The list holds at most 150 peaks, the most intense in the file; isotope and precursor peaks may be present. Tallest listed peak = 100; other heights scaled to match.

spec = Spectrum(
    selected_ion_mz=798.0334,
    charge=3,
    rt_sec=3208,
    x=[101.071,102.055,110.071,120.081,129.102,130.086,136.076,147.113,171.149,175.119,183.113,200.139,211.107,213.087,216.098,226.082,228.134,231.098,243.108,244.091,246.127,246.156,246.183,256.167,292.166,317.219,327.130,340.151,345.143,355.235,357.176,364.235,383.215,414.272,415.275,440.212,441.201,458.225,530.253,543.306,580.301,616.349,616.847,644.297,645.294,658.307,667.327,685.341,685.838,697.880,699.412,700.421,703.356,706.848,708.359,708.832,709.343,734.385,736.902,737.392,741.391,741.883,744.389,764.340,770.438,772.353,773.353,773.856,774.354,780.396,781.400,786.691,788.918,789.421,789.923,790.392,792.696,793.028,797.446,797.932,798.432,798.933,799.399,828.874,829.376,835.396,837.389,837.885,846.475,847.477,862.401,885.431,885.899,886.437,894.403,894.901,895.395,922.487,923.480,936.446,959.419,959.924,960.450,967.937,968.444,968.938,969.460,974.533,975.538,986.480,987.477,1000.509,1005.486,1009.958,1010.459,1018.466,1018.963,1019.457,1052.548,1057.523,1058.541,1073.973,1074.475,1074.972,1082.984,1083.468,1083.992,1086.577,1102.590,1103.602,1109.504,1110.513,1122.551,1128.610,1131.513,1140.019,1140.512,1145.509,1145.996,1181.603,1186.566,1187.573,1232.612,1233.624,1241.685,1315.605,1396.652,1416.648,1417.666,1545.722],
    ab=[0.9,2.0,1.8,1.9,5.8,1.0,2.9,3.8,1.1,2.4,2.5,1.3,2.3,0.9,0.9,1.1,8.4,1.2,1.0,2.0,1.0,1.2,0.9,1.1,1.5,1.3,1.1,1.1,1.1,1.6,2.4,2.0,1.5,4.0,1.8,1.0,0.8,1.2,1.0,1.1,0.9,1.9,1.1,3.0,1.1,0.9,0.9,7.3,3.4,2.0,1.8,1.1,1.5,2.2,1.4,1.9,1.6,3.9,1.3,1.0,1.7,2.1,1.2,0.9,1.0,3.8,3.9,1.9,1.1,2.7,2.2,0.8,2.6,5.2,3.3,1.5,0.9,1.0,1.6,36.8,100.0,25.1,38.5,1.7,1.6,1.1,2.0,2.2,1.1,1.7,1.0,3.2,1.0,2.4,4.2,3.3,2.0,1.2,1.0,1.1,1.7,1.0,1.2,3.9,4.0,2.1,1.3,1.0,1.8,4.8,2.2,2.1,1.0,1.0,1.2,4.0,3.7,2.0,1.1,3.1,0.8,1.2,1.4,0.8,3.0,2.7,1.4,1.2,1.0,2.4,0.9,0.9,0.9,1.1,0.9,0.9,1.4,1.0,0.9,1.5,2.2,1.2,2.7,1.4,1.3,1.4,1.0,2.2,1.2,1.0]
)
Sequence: LNETFNQETEEATLQNM[Oxidation]HAR
Chance of being right: 99%
Other candidates: n/a
Chemical formula: C98H154N30O38S
Mass error: +0.9 ppm
Explained intensity: 28%
Cleavages seen: 18 of 19
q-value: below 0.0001
Neutral mass: 2391.078 Da
Peak annotations: 101.071 = immonium Q, 102.055 = immonium E, 110.071 = immonium H, 120.081 = immonium F, 175.119 = y1, 200.139 = a2, 211.107 = b2-NH3, 213.087 = ET-H2O internal, 216.098 = NE-CO internal, 226.082 = NE-H2O internal, 228.134 = b2, 231.098 = ET internal, 243.108 = NQ internal, 244.091 = NE internal, 246.156 = y2, 327.130 = NET-H2O internal, 340.151 = b3-NH3, 345.143 = NET internal, 357.176 = b3, 383.215 = y3, 440.212 = b4-H2O, 441.201 = b4-NH3, 458.225 = b4, 530.253 = y4, 644.297 = y5, 658.307 = y11^2, 708.359 = y6-CH4SO, 708.832 = y12^2, 764.340 = y13-H2O^2, 772.353 = y6, 773.353 = y13^2, 773.856 = y13^2 13C, 774.354 = y13^2 13C2, 828.874 = y14-NH3^2, 829.376 = y14-NH3^2 13C, 837.389 = y14^2, 837.885 = y14^2 13C, 862.401 = y15-CH4SO^2, 885.431 = y7, 885.899 = y15-NH3^2, 886.437 = y7 13C, 894.403 = y15^2, 894.901 = y15^2 13C, 895.395 = y15^2 13C2, 922.487 = y8-CH4SO, 959.419 = b8-NH3, 967.937 = y16^2, 968.444 = y16^2 13C, 968.938 = y16^2 13C2, 969.460 = y8-NH3, 986.480 = y8, 987.477 = y8 13C, 1009.958 = y17-NH3^2, 1010.459 = y17-NH3^2 13C, 1018.466 = y17^2, 1018.963 = y17^2 13C, 1019.457 = y17^2 13C2, 1057.523 = y9, 1073.973 = b18^2, 1074.475 = b18^2 13C, 1074.972 = b18^2 13C2, 1082.984 = y18^2, 1186.566 = y10, 1187.573 = y10 13C, 1315.605 = y11, 1416.648 = y12
Probably mixed in: LSYKQQFGVEPAVK [z=2] - 147.113 = y1, 246.183 = y2, 317.219 = y3, 414.272 = y4, 846.475 = y8, 974.533 = y9, 1102.590 = y10

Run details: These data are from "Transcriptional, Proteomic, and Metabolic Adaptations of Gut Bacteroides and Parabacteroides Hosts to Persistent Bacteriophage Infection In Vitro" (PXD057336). The proteins had been digested by trypsin. Tandem mass spectra were obtained on Orbitrap Exploris 480 by means of HCD fragmentation.